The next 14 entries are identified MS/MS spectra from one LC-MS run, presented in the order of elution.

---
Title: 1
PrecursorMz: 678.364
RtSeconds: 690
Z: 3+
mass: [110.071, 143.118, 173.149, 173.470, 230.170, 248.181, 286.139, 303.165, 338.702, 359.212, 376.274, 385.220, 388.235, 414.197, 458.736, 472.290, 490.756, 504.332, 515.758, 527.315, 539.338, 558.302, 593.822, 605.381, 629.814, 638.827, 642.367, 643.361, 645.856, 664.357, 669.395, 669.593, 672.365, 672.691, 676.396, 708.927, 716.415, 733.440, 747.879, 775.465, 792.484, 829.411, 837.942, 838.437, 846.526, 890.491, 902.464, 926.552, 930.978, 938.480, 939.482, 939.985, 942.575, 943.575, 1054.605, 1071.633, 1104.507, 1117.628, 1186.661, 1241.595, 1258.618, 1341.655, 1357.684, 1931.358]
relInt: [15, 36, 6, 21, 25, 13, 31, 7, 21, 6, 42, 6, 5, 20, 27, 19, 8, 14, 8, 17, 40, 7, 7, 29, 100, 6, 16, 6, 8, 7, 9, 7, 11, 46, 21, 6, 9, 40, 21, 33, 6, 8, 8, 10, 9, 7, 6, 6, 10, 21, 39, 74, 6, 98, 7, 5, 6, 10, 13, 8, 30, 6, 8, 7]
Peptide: (tmt)-ETQRGDNIDVHYK(tmt)
Reliability: confident, 99%
Alternative assignments: none found
Backbone bonds with an ion: 8 of 12
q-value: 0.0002
Assigned peaks: {"b9^2": 629.814, "prec-NH3^3": 672.691, "y1": 376.274, "y2": 539.338, "y4": 775.465, "b9": 1258.618, "b6^2": 458.736, "cleaved tag": 230.170, "y3^2": 338.702, "b11^2": 747.879, "y3": 676.396, "imm(H)": 110.071, "prec-H2O^3": 672.365, "y7": 1117.628, "y12^2 13C": 838.437, "b9-NH3": 1241.595, "b7^2": 515.758, "b12^2": 829.411, "y12^2": 837.942, "b10": 1357.684, "y5": 890.491, "b1": 359.212, "y4^2": 388.235}

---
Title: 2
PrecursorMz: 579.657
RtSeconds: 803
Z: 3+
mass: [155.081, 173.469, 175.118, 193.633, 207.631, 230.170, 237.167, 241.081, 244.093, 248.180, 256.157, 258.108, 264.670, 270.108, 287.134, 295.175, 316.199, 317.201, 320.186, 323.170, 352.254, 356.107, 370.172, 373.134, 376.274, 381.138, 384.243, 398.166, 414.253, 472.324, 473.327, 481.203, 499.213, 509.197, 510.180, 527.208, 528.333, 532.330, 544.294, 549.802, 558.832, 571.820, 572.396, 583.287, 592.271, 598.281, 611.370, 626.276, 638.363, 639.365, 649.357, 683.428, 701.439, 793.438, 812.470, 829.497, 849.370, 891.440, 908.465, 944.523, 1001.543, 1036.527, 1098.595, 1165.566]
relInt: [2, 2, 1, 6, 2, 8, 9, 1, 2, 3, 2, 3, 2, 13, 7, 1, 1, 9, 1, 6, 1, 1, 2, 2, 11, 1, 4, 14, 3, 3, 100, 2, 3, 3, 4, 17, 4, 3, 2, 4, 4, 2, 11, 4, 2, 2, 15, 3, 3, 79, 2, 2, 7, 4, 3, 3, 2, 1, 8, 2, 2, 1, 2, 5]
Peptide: (tmt)-SPPQPGDQEVPK(tmt)
Reliability: confident, 99%
Alternative assignments: none found
Backbone bonds with an ion: 10 of 11
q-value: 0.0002
Assigned peaks: {"y2": 473.327, "b4": 639.365, "int(PGDQE)": 527.208, "a4": 611.370, "int(QPGD)": 398.166, "int(PGD)": 270.108, "y1": 376.274, "y3": 572.396, "b1": 317.201, "y2^2": 237.167, "cleaved tag": 230.170, "b7": 908.465, "y4": 701.439, "int(PPQ)": 323.170, "b9": 1165.566, "b6": 793.438, "y8^2": 549.802, "int(QE)": 258.108, "int(PGDQEV)": 626.276, "b2": 414.253, "y5-NH3": 812.470, "y5": 829.497, "y8": 1098.595, "int(PPQPGD)": 592.271, "int(PG)": 155.081, "y7": 1001.543, "int(DQE)": 373.134, "y4-H2O": 683.428, "int(DQ)": 244.093, "y6": 944.523, "b7-NH3": 891.440, "b8": 1036.527}

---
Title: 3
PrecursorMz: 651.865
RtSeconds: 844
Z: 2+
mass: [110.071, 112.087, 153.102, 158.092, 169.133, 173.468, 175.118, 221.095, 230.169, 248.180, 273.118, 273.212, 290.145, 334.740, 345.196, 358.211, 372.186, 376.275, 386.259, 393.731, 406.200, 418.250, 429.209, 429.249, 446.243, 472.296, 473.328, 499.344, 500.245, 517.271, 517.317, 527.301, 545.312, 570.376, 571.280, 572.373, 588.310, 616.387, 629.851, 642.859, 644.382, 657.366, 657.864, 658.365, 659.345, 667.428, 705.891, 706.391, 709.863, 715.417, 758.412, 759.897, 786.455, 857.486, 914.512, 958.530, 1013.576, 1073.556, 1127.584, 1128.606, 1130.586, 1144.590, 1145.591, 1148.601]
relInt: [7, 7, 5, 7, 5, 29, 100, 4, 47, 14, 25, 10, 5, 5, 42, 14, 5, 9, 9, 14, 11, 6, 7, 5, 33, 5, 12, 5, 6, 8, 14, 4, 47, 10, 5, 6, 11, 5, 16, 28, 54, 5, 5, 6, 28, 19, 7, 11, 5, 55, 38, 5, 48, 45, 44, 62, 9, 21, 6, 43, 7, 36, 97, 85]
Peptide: (tmt)-DTVVAAAGVDR
Reliability: confident, 99%
Alternative assignments: none found
Backbone bonds with an ion: 10 of 10
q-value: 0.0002
Assigned peaks: {"y1": 175.118, "y10": 958.530, "b5": 715.417, "b4": 644.382, "b6": 786.455, "cleaved tag": 230.169, "b3": 545.312, "b7": 857.486, "b8": 914.512, "b10": 1128.606, "b1": 345.196, "y8": 758.412, "b2": 446.243, "prec-H2O^2": 642.859, "y7": 659.345, "y2-NH3": 273.118, "a3": 517.317, "y6": 588.310, "b9": 1013.576, "y5": 517.271, "y4-NH3": 429.209, "y1-NH3": 158.092, "imm(R-NH3)": 112.087, "a2": 418.250, "y5-NH3": 500.245, "y3-NH3": 372.186, "y6-NH3": 571.280, "a4": 616.387, "y2": 290.145, "b3-H2O": 527.301}

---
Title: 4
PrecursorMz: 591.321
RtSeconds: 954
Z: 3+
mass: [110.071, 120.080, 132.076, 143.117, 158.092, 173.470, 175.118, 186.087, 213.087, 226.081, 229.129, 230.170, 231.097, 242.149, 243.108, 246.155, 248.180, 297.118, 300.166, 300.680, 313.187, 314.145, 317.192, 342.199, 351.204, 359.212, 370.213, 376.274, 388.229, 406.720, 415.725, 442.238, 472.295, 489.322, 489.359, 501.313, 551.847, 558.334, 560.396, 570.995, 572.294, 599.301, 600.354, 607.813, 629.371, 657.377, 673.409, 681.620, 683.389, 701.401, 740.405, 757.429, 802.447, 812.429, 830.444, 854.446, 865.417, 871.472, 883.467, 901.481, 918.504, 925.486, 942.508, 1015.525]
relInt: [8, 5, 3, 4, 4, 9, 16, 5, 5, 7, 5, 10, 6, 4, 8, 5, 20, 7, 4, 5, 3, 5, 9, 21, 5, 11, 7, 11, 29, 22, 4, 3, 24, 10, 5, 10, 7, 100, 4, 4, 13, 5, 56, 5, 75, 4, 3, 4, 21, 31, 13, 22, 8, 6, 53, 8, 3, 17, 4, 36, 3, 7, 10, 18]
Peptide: (tmt)-ELQTEANQAGIAAAR
Reliability: confident, 99%
Alternative assignments: none found
Backbone bonds with an ion: 14 of 14
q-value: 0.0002
Assigned peaks: {"y6": 558.334, "y7": 629.371, "b3": 600.354, "b5": 830.444, "b6": 901.481, "b4": 701.401, "y4": 388.229, "b2": 472.295, "y8": 757.429, "b4-H2O": 683.389, "b7": 1015.525, "y9": 871.472, "y1": 175.118, "y8-NH3": 740.405, "b1": 359.212, "y5": 501.313, "y10": 942.508, "cleaved tag": 230.170, "y3": 317.192, "y9-NH3": 854.446, "a5": 802.447, "int(NQ)": 243.108, "y10-NH3": 925.486, "int(TE)": 231.097, "b5-H2O": 812.429, "y2-NH3": 229.129, "int(TE-H2O)": 213.087, "int(AN)": 186.087, "y2": 246.155, "int(ANQ)": 314.145, "y3-NH3": 300.166, "y1-NH3": 158.092, "int(LQ)": 242.149, "b6-H2O": 883.467, "int(AGIA)": 313.187, "a4": 673.409}

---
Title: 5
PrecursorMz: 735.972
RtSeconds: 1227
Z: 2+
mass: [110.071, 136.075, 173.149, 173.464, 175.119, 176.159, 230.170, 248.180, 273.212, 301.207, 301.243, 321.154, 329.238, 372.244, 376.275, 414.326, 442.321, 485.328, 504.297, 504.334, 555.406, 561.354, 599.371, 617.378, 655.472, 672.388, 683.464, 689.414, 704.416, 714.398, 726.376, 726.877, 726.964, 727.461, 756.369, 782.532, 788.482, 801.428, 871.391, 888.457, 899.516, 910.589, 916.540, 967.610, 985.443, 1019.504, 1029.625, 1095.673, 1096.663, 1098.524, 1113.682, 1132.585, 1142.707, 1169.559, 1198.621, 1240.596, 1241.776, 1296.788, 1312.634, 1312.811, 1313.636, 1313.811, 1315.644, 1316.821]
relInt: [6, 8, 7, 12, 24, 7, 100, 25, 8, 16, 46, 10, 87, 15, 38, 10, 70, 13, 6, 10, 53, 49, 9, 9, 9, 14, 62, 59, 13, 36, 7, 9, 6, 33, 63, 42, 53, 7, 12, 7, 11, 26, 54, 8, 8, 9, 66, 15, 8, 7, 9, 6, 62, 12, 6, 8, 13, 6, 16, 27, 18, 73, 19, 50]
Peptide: (tmt)-VILQVQGQK(tmt)
Reliability: confident, 99%
Alternative assignments: none found
Backbone bonds with an ion: 8 of 8
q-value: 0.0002
Assigned peaks: {"cleaved tag": 230.170, "b1": 329.238, "b2": 442.321, "y7": 1029.625, "y8": 1142.707, "b4": 683.464, "y4": 689.414, "y6": 916.540, "y5": 788.482, "b3": 555.406, "y3": 561.354, "a1": 301.243, "b5": 782.532, "y1": 376.275, "prec-NH3^2": 727.461, "b6": 910.589, "b8": 1095.673, "y4-NH3": 672.388, "y6-NH3": 899.516, "y2": 504.334, "a2": 414.326, "a4": 655.472, "b7": 967.610, "prec-H2O^2": 726.964}

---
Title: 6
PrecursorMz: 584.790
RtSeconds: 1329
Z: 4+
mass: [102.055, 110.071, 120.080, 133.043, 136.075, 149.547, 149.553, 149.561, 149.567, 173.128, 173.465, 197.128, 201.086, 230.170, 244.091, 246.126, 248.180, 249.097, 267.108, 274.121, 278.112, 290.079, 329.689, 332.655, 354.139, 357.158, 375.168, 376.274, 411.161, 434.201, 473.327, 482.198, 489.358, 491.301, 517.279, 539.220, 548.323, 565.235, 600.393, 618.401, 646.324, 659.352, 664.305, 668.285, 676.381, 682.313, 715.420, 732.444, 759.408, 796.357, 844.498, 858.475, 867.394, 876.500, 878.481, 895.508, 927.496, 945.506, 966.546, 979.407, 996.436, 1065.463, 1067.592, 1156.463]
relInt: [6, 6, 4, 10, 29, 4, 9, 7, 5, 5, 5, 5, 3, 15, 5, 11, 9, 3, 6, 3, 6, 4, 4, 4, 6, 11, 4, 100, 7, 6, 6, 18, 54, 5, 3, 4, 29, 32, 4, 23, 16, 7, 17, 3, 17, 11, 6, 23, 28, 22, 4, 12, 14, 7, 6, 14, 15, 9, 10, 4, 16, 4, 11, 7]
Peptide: (ac)-SHSGATVNAEC(cam)ITAYNELK(tmt)
Reliability: confident, 99%
Alternative assignments: none found
Backbone bonds with an ion: 16 of 18
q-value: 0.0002
Assigned peaks: {"y1": 376.274, "y2": 489.358, "b6-H2O": 565.235, "imm(Y)": 136.075, "y3": 618.401, "y4": 732.444, "b8": 796.357, "b5": 482.198, "b7-H2O": 664.305, "b10": 996.436, "cleaved tag": 230.170, "y5": 895.508, "b9": 867.394, "y7": 1067.592, "b7": 682.313, "int(C(cam)I-CO)": 246.126, "int(C(cam)IT-H2O)": 357.158, "imm(C(cam))": 133.043, "y6": 966.546, "b4": 411.161, "b11": 1156.463, "b2": 267.108, "b3": 354.139, "a1": 102.055, "b9^2": 434.201, "int(YN)": 278.112, "y4-NH3": 715.420, "y5-NH3": 878.481, "imm(H)": 110.071, "int(NE)": 244.091, "b10-NH3": 979.407, "y3-H2O": 600.393, "int(EC(cam))": 290.079, "b7-H2O^2": 332.655, "int(C(cam)IT)": 375.168, "int(AE)": 201.086, "b2-H2O": 249.097, "int(C(cam)I)": 274.121}

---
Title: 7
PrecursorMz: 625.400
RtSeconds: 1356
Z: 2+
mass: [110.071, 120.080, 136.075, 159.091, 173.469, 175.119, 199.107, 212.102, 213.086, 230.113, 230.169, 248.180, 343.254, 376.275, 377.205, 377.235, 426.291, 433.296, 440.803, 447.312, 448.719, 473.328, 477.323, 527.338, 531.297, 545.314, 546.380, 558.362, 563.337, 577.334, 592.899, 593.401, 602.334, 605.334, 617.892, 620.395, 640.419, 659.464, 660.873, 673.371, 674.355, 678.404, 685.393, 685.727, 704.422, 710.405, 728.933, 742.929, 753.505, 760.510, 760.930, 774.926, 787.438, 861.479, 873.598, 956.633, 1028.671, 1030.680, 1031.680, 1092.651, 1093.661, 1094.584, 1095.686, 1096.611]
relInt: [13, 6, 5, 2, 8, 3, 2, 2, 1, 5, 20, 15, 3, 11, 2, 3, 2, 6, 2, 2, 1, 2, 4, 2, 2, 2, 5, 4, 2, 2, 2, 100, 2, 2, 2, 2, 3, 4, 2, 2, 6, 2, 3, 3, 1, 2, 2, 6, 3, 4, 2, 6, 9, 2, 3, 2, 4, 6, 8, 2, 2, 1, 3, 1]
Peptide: (tmt)-M(ox)LTIIGK(tmt)
Reliability: fairly confident, 90%
Alternative assignments: none found
Backbone bonds with an ion: 6 of 6
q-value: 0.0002
Assigned peaks: {"prec-CH4SO^2": 593.401, "cleaved tag": 230.169, "y1": 376.275, "y2": 433.296, "y3": 546.380, "y4": 659.464, "y5": 760.510, "y6": 873.598, "b5-CH4SO": 753.505, "b4-CH4SO": 640.419, "b1": 377.205, "b3-CH4SO": 527.338, "b2-CH4SO": 426.291, "a3": 563.337, "b4": 704.422}

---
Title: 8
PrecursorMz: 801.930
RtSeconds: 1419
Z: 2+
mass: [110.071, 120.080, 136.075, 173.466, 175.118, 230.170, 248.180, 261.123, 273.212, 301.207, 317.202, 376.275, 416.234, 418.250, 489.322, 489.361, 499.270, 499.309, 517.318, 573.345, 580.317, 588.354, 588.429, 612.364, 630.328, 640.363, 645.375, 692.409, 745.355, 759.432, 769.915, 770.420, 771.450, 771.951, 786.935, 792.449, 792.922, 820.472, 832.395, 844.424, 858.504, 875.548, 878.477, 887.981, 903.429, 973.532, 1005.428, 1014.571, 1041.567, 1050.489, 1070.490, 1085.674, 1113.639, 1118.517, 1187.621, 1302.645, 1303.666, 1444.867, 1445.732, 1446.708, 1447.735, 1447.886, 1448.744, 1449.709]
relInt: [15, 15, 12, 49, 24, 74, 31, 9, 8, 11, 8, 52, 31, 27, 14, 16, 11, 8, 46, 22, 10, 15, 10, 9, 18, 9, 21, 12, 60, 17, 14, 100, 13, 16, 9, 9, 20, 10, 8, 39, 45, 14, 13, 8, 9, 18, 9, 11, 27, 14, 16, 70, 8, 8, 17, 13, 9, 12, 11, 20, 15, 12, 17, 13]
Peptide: (tmt)-ADVDDVPSSLLSR
Reliability: confident, 99%
Alternative assignments: none found
Backbone bonds with an ion: 6 of 12
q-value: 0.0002
Assigned peaks: {"cleaved tag": 230.170, "b5": 745.355, "y8": 858.504, "b6": 844.424, "b2": 416.234, "y1": 175.118, "prec-H2O^2": 792.922, "y9": 973.532, "b4": 630.328, "y11": 1187.621, "y7": 759.432, "y12": 1302.645, "b1": 301.207, "a1": 273.212}

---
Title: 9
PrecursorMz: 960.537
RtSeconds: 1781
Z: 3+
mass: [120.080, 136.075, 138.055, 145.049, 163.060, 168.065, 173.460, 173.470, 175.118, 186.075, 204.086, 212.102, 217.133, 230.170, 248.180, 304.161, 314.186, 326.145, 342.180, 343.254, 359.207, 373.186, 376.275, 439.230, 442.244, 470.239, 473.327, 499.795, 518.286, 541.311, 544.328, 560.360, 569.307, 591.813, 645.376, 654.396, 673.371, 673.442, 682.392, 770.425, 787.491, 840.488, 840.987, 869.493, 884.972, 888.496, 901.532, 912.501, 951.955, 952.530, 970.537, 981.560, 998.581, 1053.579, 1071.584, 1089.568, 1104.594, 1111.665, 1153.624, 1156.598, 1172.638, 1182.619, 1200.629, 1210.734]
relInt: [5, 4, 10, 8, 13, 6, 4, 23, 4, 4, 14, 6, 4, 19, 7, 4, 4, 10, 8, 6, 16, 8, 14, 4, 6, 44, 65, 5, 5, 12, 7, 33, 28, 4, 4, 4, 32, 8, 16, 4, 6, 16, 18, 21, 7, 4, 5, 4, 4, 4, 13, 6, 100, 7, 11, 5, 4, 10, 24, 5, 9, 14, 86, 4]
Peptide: (tmt)-SLNEPVTTEPPFQVIPNNLSPK(tmt)
Reliability: confident, 99%
Alternative assignments: none found
Backbone bonds with an ion: 16 of 21
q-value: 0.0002
Assigned peaks: {"y7": 998.581, "b9": 1200.629, "y2": 473.327, "int(PPFQ)": 470.239, "y3": 560.360, "b4": 673.371, "int(PPFQV)": 569.307, "b6": 869.493, "cleaved tag": 230.170, "y13^2 13C": 840.987, "int(PPFQVI)": 682.392, "y13^2": 840.488, "y1": 376.275, "b9-H2O": 1182.619, "b7": 970.537, "b8": 1071.584, "y8": 1111.665, "int(PNN)": 326.145, "a9": 1172.638, "y4": 673.442, "int(PPF)": 342.180, "int(PFQ)": 373.186, "b3": 544.328, "b8-H2O": 1053.579, "y7-NH3": 981.560, "y5": 787.491, "int(PN)": 212.102, "y7^2": 499.795, "y6": 901.532, "imm(F)": 120.080, "a4": 645.376, "b7-H2O": 952.530, "y9": 1210.734, "b5": 770.425, "int(IPNN)": 439.230}

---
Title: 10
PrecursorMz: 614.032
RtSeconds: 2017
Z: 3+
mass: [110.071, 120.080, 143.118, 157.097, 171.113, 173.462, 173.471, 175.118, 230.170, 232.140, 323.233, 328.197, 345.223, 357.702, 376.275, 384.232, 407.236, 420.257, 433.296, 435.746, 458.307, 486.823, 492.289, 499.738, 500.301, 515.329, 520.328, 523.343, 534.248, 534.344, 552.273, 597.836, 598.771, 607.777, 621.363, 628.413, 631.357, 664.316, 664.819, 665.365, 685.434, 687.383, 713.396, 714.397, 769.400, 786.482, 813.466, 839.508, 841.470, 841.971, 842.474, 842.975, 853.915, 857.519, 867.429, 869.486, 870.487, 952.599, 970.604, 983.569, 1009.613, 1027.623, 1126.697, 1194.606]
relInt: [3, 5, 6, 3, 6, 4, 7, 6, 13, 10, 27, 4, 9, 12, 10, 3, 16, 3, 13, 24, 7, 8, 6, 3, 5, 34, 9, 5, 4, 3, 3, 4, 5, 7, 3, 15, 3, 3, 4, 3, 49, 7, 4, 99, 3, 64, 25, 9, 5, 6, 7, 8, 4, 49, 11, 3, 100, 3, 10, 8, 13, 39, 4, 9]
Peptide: (tmt)-AAGADVVGLATGLGILGR
Reliability: confident, 99%
Alternative assignments: none found
Backbone bonds with an ion: 13 of 17
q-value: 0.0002
Assigned peaks: {"b8": 870.487, "b6": 714.397, "y8": 786.482, "y9": 857.519, "y7": 685.434, "y11": 1027.623, "y5": 515.329, "b7": 813.466, "y6": 628.413, "y11-H2O": 1009.613, "cleaved tag": 230.170, "y2": 232.140, "y10": 970.604, "y9-H2O": 839.508, "y3": 345.223, "b9": 983.569, "y4": 458.307, "y1": 175.118, "int(GL-CO)": 143.118, "int(GL)": 171.113, "b4": 500.301, "y12": 1126.697, "y3-NH3": 328.197, "y9-H2O^2": 420.257, "int(VG)": 157.097, "y10-H2O": 952.599}

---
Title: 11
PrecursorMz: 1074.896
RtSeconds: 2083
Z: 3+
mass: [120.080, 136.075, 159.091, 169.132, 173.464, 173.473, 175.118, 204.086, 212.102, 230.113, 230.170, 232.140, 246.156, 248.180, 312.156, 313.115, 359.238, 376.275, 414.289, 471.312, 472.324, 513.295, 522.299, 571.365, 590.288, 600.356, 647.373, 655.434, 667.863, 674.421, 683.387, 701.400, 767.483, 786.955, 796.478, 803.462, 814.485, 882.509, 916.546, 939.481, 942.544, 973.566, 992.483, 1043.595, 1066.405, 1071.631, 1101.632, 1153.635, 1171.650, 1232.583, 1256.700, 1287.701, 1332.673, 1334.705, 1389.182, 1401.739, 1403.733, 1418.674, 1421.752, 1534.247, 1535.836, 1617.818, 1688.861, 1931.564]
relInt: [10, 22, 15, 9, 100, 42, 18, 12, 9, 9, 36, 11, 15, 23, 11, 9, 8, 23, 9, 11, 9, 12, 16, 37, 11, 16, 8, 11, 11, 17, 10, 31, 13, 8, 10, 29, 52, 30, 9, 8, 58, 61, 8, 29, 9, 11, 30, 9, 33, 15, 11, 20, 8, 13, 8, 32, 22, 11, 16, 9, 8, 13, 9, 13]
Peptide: (tmt)-QIETLQTQYSIASENWQGIETTLLAR
Reliability: confident, 99%
Alternative assignments: none found
Backbone bonds with an ion: 22 of 25
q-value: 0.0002
Assigned peaks: {"y9": 973.566, "b6": 942.544, "b5": 814.485, "cleaved tag": 230.170, "b8": 1171.650, "y12": 1401.739, "b4": 701.400, "y10": 1101.632, "y7": 803.462, "b7": 1043.595, "imm(Y)": 136.075, "b10-H2O": 1403.733, "y11": 1287.701, "y1": 175.118, "y6": 674.421, "b3": 600.356, "b10": 1421.752, "y2": 246.156, "imm(W)": 159.091, "y14": 1617.818, "b9": 1334.705, "b2": 471.312, "b4-H2O": 683.387, "b5-H2O": 796.478, "int(QT)": 230.113, "y15": 1688.861, "y4": 472.324, "b8-H2O": 1153.635, "int(QT-H2O)": 212.102, "y8": 916.546, "y3": 359.238}

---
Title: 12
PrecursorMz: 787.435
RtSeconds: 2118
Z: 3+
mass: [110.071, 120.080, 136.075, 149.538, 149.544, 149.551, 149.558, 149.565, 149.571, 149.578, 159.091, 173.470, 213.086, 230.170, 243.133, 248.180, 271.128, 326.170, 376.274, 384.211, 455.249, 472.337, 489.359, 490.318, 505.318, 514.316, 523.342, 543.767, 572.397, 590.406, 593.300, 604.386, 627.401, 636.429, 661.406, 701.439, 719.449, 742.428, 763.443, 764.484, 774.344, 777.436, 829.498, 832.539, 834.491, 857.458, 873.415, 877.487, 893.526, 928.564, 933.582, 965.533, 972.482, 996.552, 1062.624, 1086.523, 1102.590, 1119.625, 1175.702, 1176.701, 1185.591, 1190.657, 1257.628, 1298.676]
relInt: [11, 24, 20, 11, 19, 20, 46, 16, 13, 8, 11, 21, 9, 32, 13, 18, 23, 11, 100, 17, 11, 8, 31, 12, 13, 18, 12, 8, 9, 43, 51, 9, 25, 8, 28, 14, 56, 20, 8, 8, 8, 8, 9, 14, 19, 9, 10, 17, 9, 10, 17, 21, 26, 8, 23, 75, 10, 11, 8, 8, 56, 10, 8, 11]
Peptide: (tmt)-GNILDDDNVIETLETLK(tmt)
Reliability: confident, 99%
Alternative assignments: none found
Backbone bonds with an ion: 14 of 16
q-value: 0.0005
Assigned peaks: {"y1": 376.274, "b8": 1086.523, "y4": 719.449, "b9": 1185.591, "y3": 590.406, "cleaved tag": 230.170, "y2": 489.359, "b7": 972.482, "b4": 627.401, "y7": 1062.624, "b5": 742.428, "b3": 514.316, "y6": 933.582, "b2-NH3": 384.211, "y4-H2O": 701.439, "y5": 832.539, "int(IE)": 243.133, "b10": 1298.676, "b6": 857.458, "y3-H2O": 572.397, "y8 13C": 1176.701, "y8": 1175.702, "y2-NH3": 472.337}

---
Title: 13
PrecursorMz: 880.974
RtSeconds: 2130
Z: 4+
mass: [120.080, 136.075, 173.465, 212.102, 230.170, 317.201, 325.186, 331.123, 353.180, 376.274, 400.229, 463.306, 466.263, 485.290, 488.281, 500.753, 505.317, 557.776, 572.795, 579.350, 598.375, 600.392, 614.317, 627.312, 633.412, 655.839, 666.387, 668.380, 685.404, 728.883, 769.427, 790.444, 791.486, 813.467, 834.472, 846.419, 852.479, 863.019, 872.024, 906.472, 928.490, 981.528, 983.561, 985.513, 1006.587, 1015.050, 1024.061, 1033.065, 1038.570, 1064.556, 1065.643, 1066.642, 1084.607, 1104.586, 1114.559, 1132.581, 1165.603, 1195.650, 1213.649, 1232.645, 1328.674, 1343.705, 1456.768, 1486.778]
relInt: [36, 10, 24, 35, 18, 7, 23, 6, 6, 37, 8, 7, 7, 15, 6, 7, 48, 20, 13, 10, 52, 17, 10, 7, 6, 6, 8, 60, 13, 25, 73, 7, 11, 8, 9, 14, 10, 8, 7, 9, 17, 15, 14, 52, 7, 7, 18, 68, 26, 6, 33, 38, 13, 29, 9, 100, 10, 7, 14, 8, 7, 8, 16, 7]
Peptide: (tmt)-SPAISQDGFPNLPPGTLLSSVETTLTYEK(tmt)
Reliability: confident, 99%
Alternative assignments: none found
Backbone bonds with an ion: 17 of 28
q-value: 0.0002
Assigned peaks: {"b9": 1132.581, "y4": 769.427, "y17^2": 1033.065, "y3": 668.380, "b8": 985.513, "b4": 598.375, "y2": 505.317, "y1": 376.274, "imm(F)": 120.080, "int(PN)": 212.102, "a9": 1104.586, "int(PNL)": 325.186, "cleaved tag": 230.170, "y17-H2O^2": 1024.061, "b7": 928.490, "b12": 1456.768, "b3": 485.290, "y8": 1213.649, "y6": 983.561, "y7": 1084.607, "b5": 685.404, "imm(Y)": 136.075, "int(PPGTLL)": 579.350, "b6": 813.467, "b1": 317.201, "y11": 1486.778, "int(PPGTL)": 466.263, "int(PPGT)": 353.180, "int(SQD)": 331.123}

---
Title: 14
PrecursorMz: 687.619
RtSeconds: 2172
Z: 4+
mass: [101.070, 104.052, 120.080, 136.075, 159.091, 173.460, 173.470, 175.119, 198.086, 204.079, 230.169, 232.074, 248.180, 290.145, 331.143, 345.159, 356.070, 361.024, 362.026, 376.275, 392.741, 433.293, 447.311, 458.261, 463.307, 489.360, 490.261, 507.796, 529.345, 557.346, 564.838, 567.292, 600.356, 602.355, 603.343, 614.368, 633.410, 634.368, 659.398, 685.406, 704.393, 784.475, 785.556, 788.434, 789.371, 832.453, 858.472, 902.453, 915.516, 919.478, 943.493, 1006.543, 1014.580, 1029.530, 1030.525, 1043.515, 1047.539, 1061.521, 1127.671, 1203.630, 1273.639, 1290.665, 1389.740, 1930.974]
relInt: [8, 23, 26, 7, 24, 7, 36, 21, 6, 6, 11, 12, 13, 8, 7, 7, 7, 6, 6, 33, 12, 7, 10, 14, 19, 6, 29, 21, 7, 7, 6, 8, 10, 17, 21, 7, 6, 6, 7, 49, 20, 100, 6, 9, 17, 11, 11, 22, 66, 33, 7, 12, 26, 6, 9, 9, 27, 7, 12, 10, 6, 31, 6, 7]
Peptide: (tmt)-VLDGAVMVLC(cam)AVSGVQSQTITVDR
Reliability: confident, 99%
Alternative assignments: none found
Backbone bonds with an ion: 18 of 23
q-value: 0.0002
Assigned peaks: {"b6": 784.475, "b7": 915.516, "b5": 685.406, "y8": 919.478, "y12": 1290.665, "y4": 490.261, "y9": 1047.539, "b8": 1014.580, "imm(M)": 104.052, "y8-NH3": 902.453, "y1": 175.119, "y5": 603.343, "y6": 704.393, "int(C(cam)A)": 232.074, "b9": 1127.671, "cleaved tag": 230.169, "y7": 832.453, "y11": 1203.630, "y2": 290.145, "imm(Q)": 101.070, "b4": 614.368, "b3": 557.346, "int(LC(cam)A)": 345.159, "int(C(cam)AV)": 331.143, "y12-NH3": 1273.639, "y9-H2O": 1029.530, "int(C(cam)A-CO)": 204.079, "y13": 1389.740}

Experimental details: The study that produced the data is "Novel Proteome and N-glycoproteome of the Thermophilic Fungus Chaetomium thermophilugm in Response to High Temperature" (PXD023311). The analysed material came from Thermochaetoides thermophila. Mycelium ground in liquid nitrogen, phenol extraction, trypsin digestion, TMT-10plex labelling, high-pH reversed-phase fractionation; HILIC glycopeptide enrichment with PNGase F deglycosylation; nanoLC-MS/MS data-dependent acquisition on Orbitrap. Recorded for this sample: strain: CGMCC 3.17990; material: mycelium; medium: CCM medium; time: 3 days growth; temperature: 30, 50 and 55 °C mixed in one TMT set; fraction: 9. Digestion of the proteins employed trypsin. Fragmentation was carried out by HCD, with Q Exactive Plus as the instrument.